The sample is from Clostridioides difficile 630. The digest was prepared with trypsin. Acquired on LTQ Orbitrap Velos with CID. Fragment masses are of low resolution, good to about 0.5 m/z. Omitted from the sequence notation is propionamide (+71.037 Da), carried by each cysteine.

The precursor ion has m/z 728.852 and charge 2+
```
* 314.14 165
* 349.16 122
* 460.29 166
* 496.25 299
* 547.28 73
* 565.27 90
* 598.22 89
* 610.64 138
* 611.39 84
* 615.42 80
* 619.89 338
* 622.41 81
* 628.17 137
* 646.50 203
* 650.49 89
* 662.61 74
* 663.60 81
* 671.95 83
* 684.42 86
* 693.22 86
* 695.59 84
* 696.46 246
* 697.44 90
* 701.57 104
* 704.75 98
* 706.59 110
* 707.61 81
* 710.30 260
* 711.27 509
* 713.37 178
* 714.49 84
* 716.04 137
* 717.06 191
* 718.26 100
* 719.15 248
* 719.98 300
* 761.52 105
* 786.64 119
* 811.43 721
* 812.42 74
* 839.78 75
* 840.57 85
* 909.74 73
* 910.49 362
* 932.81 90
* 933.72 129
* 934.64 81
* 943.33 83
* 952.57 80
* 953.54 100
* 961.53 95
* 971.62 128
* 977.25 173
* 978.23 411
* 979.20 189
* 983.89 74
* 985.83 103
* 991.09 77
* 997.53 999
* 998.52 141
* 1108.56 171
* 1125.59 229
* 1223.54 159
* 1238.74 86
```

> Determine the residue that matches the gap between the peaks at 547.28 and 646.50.
A residue mass of 99.07, that of valine (V), matches the observed gap of 99.22.

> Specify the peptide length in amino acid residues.
A total of 13 residues.

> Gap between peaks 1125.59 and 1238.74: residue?
Gap 113.15: leucine or isoleucine (L/I), residue mass 113.08.

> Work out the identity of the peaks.
349.16  y(3) +DSK
496.25  y(4) +F
696.46  y(6) +SI
811.43  y(7) +D
910.49  y(8) +V
997.53  y(9) +S
1125.59  y(10) +Q
1238.74  y(11) +L
619.89  y(11)^2
663.60  y(12)^2 +S
460.29  b(4)
547.28  b(5) +S
646.50  b(6) +V
761.52  b(7) +D
961.53  b(9) +SI
1108.56  b(10) +F
1223.54  b(11) +D
314.14  b(3)-18
719.98  precursor-18^2
697.44  y(6) 13C
812.42  y(7) 13C
998.52  y(9) 13C

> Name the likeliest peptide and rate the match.
MSLQSVDSIFDSK
Conf.: near certain, 99%

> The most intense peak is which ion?
The ion observed at m/z 997.53 is y(9). It represents the last 9 residues (SVDSIFDSK), charge 1+.

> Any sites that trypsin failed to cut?
No missed sites.

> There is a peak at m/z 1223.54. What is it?
The peak at m/z 1223.54 is assigned to b(11), which represents the first 11 residues (MSLQSVDSIFD), charge 1+.